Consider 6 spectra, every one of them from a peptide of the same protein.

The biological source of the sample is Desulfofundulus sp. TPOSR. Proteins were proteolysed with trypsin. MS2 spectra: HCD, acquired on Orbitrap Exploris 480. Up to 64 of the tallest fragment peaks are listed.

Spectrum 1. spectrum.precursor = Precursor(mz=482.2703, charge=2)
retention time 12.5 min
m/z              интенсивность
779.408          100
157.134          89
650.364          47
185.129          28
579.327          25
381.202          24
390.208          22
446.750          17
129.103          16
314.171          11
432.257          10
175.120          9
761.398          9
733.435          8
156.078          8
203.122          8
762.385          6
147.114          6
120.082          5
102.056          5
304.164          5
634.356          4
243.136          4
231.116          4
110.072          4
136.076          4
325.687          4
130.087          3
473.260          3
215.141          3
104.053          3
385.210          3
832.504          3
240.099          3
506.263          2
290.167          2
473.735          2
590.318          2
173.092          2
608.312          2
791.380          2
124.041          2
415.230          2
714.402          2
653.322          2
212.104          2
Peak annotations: y1+ = 175.12, y2+ = 304.16, y3+ = 432.26, y4+ = 579.33, y4++ = 290.17, y5+ = 650.36, y5++ = 325.69, y6+ = 779.41, y6++ = 390.21, y7++ = 446.75, b2+ = 185.13, b3+ = 314.17, b4+ = 385.21, y3-NH3+ = 415.23, y6-H2O+ = 761.40, y6-NH3+ = 762.39, y6-H2O++ = 381.20, a2+ = 157.13, parent-H2O++ = 473.26, internal-IE-CO = 215.14, internal-IE = 243.14, E immonium = 102.06, F immonium = 120.08
Peptide matches:
1) AIEAFKER | 0.99

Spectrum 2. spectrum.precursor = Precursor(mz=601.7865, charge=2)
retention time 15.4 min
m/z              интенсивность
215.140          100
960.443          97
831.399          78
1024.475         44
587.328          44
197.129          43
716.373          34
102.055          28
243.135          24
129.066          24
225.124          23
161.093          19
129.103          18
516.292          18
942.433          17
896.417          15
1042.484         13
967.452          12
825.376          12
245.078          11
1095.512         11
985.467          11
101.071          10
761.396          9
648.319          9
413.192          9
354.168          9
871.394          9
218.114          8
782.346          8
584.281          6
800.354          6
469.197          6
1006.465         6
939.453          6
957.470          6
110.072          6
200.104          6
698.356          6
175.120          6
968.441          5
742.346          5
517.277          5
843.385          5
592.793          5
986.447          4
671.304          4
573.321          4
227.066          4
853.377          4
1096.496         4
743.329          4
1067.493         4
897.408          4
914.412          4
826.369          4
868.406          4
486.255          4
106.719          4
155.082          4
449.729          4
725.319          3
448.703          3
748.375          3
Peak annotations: y2+ = 161.09, y3+ = 218.11, y6+ = 516.29, y7+ = 587.33, y8+ = 716.37, y9+ = 831.40, y10+ = 960.44, b2+ = 243.14, b7+ = 843.39, b9+ = 985.47, b10+ = 1042.48, y3-H2O+ = 200.10, y8-H2O+ = 698.36, y10-H2O+ = 942.43, b2-H2O+ = 225.12, b3-H2O+ = 354.17, b4-H2O+ = 469.20, b7-H2O+ = 825.38, b7-NH3+ = 826.37, b7-H2O++ = 413.19, b8-H2O+ = 896.42, b9-H2O+ = 967.45, b9-NH3+ = 968.44, b10-H2O+ = 1024.48, b11-H2O+ = 1095.51, b11-NH3+ = 1096.50, a1+ = 102.06, a2+ = 215.14, a9+ = 957.47, internal-AG-CO = 101.07, internal-AG = 129.07, internal-ED-H2O = 227.07, internal-ED = 245.08
Peptide matches:
1) ELEDEARAAGAA | 0.99

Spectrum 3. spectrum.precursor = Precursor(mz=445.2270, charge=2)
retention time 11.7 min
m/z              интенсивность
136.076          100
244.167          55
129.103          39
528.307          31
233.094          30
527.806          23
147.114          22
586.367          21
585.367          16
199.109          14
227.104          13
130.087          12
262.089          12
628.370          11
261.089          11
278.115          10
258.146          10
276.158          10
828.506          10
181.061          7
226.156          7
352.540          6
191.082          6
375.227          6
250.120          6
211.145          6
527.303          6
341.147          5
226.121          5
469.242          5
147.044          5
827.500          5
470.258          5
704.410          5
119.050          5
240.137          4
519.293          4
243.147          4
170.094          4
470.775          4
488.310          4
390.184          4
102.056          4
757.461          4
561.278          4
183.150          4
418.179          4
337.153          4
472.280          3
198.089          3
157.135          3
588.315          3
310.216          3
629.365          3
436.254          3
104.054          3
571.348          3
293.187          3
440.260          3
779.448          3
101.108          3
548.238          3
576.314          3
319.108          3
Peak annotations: y1+ = 147.11, y2+ = 244.17, y4+ = 472.28, y5+ = 571.35, y6+ = 628.37, b2+ = 262.09, b3+ = 319.11, b4+ = 418.18, y1-H2O+ = 129.10, y1-NH3+ = 130.09, y2-H2O+ = 226.16, b2-CH4SO+ = 198.09, a4+ = 390.18, K immonium = 101.11, M immonium = 104.05
Peptide matches:
1) NM(+15.99)GVLDPK | 0.99

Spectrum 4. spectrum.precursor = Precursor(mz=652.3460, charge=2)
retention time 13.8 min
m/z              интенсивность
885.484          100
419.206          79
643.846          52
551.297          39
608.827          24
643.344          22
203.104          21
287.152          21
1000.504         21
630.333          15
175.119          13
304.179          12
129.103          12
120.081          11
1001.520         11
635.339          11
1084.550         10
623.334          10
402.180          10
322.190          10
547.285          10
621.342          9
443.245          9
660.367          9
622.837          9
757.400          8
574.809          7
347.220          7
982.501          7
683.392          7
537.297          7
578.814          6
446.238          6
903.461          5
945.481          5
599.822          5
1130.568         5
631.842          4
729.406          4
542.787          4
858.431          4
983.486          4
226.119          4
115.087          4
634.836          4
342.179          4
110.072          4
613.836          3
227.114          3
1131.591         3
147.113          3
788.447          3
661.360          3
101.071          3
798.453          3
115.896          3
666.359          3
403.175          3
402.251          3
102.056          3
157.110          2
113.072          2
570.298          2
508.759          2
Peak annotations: y2+ = 203.10, y4+ = 446.24, y5+ = 547.29, y6+ = 660.37, y8+ = 885.48, y8++ = 443.25, y9+ = 1000.50, y10++ = 578.81, b2+ = 304.18, b3+ = 419.21, b6+ = 757.40, b8+ = 945.48, b9++ = 551.30, b10++ = 599.82, y3-NH3+ = 342.18, y9-H2O+ = 982.50, y9-NH3+ = 983.49, y10-NH3++ = 570.30, b2-NH3+ = 287.15, b3-NH3+ = 402.18, b9-NH3+ = 1084.55, b9-NH3++ = 542.79, a6+ = 729.41, parent-H2O++ = 643.34, internal-PQ = 226.12, Q immonium = 101.07, F immonium = 120.08
Peptide matches:
1) FRDPQLTSRPS | 0.99

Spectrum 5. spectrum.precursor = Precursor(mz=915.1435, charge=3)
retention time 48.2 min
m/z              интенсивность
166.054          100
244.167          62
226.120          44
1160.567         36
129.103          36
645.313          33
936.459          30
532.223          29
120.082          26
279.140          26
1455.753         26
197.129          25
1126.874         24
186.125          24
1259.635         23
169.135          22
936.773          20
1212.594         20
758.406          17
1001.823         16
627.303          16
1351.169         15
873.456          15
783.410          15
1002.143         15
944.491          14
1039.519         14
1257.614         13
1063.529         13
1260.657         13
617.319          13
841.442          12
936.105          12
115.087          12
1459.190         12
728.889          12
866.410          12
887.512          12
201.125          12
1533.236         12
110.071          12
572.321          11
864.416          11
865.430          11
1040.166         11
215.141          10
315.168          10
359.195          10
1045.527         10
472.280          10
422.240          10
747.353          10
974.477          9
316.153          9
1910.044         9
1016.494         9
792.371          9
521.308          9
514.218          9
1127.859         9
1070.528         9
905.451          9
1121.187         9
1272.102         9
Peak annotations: y2+ = 244.17, y3+ = 359.20, y4+ = 472.28, y8+ = 873.46, y9+ = 944.49, y12+ = 1259.64, y14+ = 1455.75, b5+ = 532.22, b6+ = 645.31, b7+ = 758.41, b8+ = 905.45, b10+ = 1063.53, b11+ = 1160.57, y1-H2O+ = 129.10, y15-H2O++ = 783.41, b5-H2O+ = 514.22, b6-H2O+ = 627.30, b10-H2O+ = 1045.53, a6+ = 617.32, internal-DLS = 316.15, internal-PQPV = 422.24, internal-PQPVV = 521.31, F immonium = 120.08
Peptide matches:
1) TDLSDIIFGTPQPVVSEANMGVLDPK | 0.98

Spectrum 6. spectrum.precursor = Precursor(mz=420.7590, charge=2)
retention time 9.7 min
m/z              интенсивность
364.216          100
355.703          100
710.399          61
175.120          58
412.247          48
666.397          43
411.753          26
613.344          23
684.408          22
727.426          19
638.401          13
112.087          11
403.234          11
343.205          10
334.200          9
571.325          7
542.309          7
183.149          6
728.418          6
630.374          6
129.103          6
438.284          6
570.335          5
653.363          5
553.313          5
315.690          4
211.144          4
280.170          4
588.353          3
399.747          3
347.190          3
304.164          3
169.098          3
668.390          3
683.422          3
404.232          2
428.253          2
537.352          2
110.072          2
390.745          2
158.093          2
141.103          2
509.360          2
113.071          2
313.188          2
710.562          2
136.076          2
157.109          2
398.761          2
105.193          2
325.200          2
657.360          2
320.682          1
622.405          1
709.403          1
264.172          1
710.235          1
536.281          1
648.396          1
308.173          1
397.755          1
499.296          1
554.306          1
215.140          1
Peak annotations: y1+ = 175.12, y2+ = 304.16, y3+ = 403.23, y4++ = 280.17, y5+ = 630.37, y5++ = 315.69, y6+ = 727.43, y6++ = 364.22, b2+ = 211.14, b4+ = 438.28, b5+ = 537.35, b6+ = 666.40, y1-H2O+ = 157.11, y1-NH3+ = 158.09, y4-NH3+ = 542.31, y5-NH3+ = 613.34, y6-NH3+ = 710.40, y6-NH3++ = 355.70, b3-H2O+ = 264.17, a2+ = 183.15, a5+ = 509.36, a6+ = 638.40, parent-H2O++ = 411.75, parent-NH3++ = 412.25, internal-PA-CO = 141.10, internal-PA = 169.10, internal-PAR = 325.20, internal-PARVE = 553.31, R-NH3 immonium = 112.09
Peptide matches:
1) IPARVER | 0.99

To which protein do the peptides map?
Carbon monoxide dehydrogenase (SAMN02745219_00981, A0A1M6DNC7, Desulfofundulus thermosubterraneus).

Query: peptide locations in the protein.
FRDPQLTSRPS (4-14), IPARVER (192-198), TDLSDIIFGTPQPVVSEANMGVLDPK (250-275), NMGVLDPK (268-275), ELEDEARAAGAA (298-309), AIEAFKER (405-412).

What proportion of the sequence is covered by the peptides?
The coverage comes to 64 of 673 residues, or 10%.